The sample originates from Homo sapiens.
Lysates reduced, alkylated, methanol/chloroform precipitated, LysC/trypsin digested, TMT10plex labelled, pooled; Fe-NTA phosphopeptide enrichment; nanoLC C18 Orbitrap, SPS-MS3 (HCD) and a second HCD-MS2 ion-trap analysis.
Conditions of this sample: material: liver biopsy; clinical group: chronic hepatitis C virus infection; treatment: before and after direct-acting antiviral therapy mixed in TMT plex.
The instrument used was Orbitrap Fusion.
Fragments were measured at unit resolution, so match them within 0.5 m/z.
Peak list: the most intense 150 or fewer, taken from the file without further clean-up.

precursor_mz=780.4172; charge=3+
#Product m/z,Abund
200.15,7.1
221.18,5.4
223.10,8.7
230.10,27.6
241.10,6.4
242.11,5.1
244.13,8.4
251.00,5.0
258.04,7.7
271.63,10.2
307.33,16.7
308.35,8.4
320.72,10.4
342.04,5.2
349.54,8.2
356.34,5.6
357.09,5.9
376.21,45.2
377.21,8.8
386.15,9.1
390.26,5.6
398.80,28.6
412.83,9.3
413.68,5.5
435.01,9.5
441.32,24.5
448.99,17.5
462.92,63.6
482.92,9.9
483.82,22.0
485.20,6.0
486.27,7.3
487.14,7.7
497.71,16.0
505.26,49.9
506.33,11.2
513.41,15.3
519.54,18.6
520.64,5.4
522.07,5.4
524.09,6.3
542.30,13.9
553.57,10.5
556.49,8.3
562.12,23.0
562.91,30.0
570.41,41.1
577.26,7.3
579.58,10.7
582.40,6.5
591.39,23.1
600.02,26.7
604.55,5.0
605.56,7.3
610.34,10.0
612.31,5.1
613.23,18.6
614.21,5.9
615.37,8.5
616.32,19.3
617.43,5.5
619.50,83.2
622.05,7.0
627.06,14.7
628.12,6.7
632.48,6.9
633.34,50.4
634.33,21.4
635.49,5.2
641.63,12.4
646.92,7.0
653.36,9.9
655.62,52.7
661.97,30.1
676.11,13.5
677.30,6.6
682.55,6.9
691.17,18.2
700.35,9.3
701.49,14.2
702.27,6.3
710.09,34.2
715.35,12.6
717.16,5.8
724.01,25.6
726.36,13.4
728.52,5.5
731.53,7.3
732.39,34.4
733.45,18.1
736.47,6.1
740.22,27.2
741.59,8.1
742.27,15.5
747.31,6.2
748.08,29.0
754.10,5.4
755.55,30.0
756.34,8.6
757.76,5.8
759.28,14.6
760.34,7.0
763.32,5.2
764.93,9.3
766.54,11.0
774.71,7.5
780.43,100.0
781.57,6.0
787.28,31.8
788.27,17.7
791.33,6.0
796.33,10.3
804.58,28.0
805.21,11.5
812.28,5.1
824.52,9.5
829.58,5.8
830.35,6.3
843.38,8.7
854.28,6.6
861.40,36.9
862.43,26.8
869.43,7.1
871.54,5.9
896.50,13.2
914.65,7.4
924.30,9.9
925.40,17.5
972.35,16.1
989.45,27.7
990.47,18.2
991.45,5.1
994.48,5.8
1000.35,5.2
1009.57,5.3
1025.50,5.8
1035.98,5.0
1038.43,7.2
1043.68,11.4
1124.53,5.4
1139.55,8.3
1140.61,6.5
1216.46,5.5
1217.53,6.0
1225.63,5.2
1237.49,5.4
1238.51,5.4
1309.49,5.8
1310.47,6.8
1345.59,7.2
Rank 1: [TMT6plex]-RSS[Phospho]AIGIENIQEVQEK[TMT6plex]
Confidence in the match: 0.75
Lower-ranked matches: [TMT6plex]-RS[Phospho]SAIGIENIQEVQEK[TMT6plex] (0.25)
Protein: Rap1 GTPase-activating protein 1 (RAP1GAP, P47736) | Residues: 497-512 | Organism: Homo sapiens
Fragment ions (best match): y_1+ +K[TMT6plex] at 376.21 | y_2+ +E at 505.26 | y_3+ +Q at 633.34 | y_4+ +V at 732.39 | y_5+ +E at 861.40 | y_6+ +Q at 989.45 | y_9+ +ENI at 1345.59 | b_1+ +[TMT6plex]-R at 386.15 | b_3++ +SS[Phospho] at 320.72 | b_5++ +AI at 412.83 | b_6++ +G at 441.32 | b_7+ +I at 994.48 | b_7++ at 497.71 | b_9+ +EN at 1237.49 | b_9++ at 619.50 | b_11++ +IQ at 740.22 | b_12++ +E at 804.58 | y_3-NH3+ at 616.32 | y_4-NH3+ at 715.35 | y_5-H2O+ at 843.38 | b_3-H3PO4+ at 542.30 | b_3-H3PO4++ at 271.63 | b_4-H3PO4+ at 613.23 | b_4-H3PO4++ at 307.33 | b_5-H3PO4+ at 726.36 | b_7-H3PO4+ at 896.50 | b_8-H3PO4+ at 1025.50 | b_8-H3PO4++ at 513.41 | b_9-H3PO4+ at 1139.55 | b_9-H3PO4++ at 570.41 | b_10-H3PO4++ at 627.06 | b_12-H3PO4++ at 755.55 | a_3+ at 612.31 | p-H3PO4+++ at 748.08 | y_1+ 13C at 377.21 | y_2+ 13C at 506.33 | b_4-H3PO4+ 13C at 614.21 | y_3-NH3+ 13C at 617.43 | y_3+ 13C at 634.33 | y_4+ 13C at 733.45 | y_6+ 13C at 990.47 | b_9-H3PO4+ 13C at 1140.61